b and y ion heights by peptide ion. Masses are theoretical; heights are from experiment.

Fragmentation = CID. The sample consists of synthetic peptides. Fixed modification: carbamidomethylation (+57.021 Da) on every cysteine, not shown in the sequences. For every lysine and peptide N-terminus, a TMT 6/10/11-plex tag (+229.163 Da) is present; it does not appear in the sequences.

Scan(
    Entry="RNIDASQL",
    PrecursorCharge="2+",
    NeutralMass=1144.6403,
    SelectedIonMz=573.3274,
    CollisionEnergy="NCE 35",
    ions=[(507.780, 999, "b(7)^2+"), (364.716, 949, "b(4)^2+"), (728.425, 150, "b(4)"), (443.751, 110, "b(6)^2+"), (886.494, 100, "b(6)"), (400.235, 70, "b(5)^2+"), (799.462, 70, "b(5)"), (1014.553, 50, "b(7)"), (386.271, 30, "b(1)"), (260.160, 20, "y(2)"), (347.193, 20, "y(3)"), (500.314, 20, "b(2)"), (613.398, 20, "b(3)"), (418.230, 10, "y(4)")]
)

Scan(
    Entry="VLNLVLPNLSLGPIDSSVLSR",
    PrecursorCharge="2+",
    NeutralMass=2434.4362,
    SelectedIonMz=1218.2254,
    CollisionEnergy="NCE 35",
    ions=[(1554.849, 999, "y(15)"), (881.602, 629, "b(6)"), (768.518, 599, "b(5)"), (669.450, 380, "b(4)"), (1667.933, 380, "y(16)"), (648.367, 310, "y(6)"), (556.366, 280, "b(3)"), (1030.553, 160, "y(10)"), (1767.001, 150, "y(17)"), (1788.083, 100, "b(15)"), (1230.669, 90, "y(12)"), (442.323, 60, "b(2)"), (973.531, 60, "y(9)"), (1143.637, 60, "y(11)"), (1994.128, 60, "y(19)"), (1343.753, 40, "y(13)"), (1405.898, 40, "b(11)"), (1457.796, 40, "y(14)"), (1880.085, 40, "y(18)"), (763.394, 30, "y(7)"), (1092.698, 30, "b(8)"), (1292.814, 30, "b(10)"), (1462.919, 30, "b(12)"), (1205.782, 20, "b(9)"), (1673.056, 10, "b(14)")]
)

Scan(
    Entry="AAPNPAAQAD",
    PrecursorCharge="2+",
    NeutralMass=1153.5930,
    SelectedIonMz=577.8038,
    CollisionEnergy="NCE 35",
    ions=[(822.467, 999, "b(7)"), (751.430, 500, "b(6)"), (333.140, 333, "y(3)"), (583.340, 333, "b(4)"), (404.178, 250, "y(4)"), (372.244, 167, "b(2)"), (950.526, 167, "b(8)"), (301.207, 83, "b(1)"), (572.267, 83, "y(6)")]
)

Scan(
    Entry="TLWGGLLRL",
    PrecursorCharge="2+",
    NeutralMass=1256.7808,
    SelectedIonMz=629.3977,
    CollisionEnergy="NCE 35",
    ions=[(857.508, 999, "b(6)"), (563.850, 959, "b(8)^2+"), (814.493, 829, "y(7)"), (927.577, 629, "y(8)"), (444.302, 589, "b(2)"), (744.424, 559, "b(5)"), (331.218, 509, "b(1)"), (970.592, 460, "b(7)"), (687.403, 190, "b(4)"), (571.393, 90, "y(5)"), (288.203, 70, "y(2)"), (401.287, 70, "y(3)"), (514.371, 30, "y(4)"), (314.711, 10, "y(6)^2+")]
)